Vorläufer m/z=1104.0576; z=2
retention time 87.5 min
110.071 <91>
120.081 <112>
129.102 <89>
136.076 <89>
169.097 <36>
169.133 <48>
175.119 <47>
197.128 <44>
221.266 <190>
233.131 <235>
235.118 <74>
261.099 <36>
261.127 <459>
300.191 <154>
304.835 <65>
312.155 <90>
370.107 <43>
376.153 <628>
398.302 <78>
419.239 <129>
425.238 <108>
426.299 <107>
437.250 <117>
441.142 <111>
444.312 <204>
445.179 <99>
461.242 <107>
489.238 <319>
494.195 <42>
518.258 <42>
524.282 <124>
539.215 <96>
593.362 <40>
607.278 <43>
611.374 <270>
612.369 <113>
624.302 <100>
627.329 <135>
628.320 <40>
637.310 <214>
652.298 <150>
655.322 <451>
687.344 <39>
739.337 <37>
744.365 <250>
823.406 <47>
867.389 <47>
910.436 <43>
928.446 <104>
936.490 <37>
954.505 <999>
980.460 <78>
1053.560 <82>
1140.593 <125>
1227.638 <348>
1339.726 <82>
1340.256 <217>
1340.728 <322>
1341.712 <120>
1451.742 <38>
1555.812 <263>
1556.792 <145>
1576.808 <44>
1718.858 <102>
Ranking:
#1 M(+15.99)LDLYSQISSVPIGYSHPAL, probability 99%
PTMs: oxidation on M1 | Explained intensity: 69% | Source protein: 4-aminobutyrate aminotransferase, mitochondrial (ABAT, P80404) | Neutral mass: 2206.101 Da
Assignments: 954.505 y9 | 376.153 b3 | 261.127 b2 | 655.322 int PIGYSH | 1227.638 y12 | 1340.728 y13 | 489.238 b4 | 1555.812 y15 | 744.365 y7 | 233.131 a2 | 300.191 y3 | 652.298 b5 | 419.239 y4-H2O | 1140.593 y11 | 524.282 y5 | 437.250 y4 | 425.238 b4-CH4SO | 461.242 a4 | 1718.858 y16 | 624.302 a5 | 445.179 int GYSH | 110.071 imm H | 312.155 b3-CH4SO | 136.076 imm Y | 1053.560 y10 | 980.460 b8 | 235.118 int HP | 867.389 b7 | 197.128 b2-CH4SO | 518.258 int PIGYS | 687.344 y6 | 1451.742 y14-NH3 | 739.337 b6 | 936.490 y9-H2O | 169.097 int PA

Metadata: The origin of the sample is Homo sapiens. Sample details: material: liver tissue; method: LC-MS/MS, Q Exactive HF. Dissociation method: HCD.